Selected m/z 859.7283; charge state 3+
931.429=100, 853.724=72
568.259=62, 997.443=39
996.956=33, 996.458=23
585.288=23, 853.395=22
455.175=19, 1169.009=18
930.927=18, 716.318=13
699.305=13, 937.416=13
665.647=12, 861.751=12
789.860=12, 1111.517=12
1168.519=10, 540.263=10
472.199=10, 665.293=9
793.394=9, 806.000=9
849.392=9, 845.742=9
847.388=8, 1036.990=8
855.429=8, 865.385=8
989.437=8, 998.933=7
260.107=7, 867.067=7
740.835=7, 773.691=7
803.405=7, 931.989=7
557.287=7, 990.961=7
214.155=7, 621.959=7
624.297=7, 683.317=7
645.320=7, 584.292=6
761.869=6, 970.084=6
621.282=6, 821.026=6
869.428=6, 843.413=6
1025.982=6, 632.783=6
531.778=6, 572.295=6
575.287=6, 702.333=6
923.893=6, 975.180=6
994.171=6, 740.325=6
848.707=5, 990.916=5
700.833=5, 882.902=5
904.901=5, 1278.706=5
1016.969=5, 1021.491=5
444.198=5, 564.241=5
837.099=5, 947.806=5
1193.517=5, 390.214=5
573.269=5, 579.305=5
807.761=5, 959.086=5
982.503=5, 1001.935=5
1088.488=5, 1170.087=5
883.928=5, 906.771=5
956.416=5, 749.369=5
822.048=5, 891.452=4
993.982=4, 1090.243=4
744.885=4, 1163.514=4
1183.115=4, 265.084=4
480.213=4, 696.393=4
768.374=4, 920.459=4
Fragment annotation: 803.405 -> y6, 568.259 -> y9 2+, 632.783 -> y10 2+, 683.317 -> y11 2+, 740.325 -> y12 2+, 789.860 -> y13 2+, 847.388 -> y14 2+, 882.902 -> y15 2+, 931.429 -> y16 2+, 996.956 -> y17 2+, 1168.519 -> y20 2+, 472.199 -> b4, 585.288 -> b5, 716.318 -> b6, 956.416 -> b17 2+, 455.175 -> b4-NH3, 699.305 -> b6-NH3, 1193.517 -> b21-NH3 2+, 214.155 -> a2, 853.724 -> precursor-H2O 3+
Call: QLDDIMPAN(+0.98)VNTEMSNHYNITR (confidence 0.60); QLDDIMPANVN(+0.98)TEMSNHYNITR (confidence 0.20); QLDDIMPANVNTEMSN(+0.98)HYNITR (confidence 0.15)
Localization is not certain.
Observed mass: 2576.163 Da

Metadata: The material is from Flavobacterium sp. F52. Conditions of this sample: material: whole cells; medium: minimal A medium with glucose. The proteins were cleaved with trypsin. Instrument for these spectra: Orbitrap Fusion.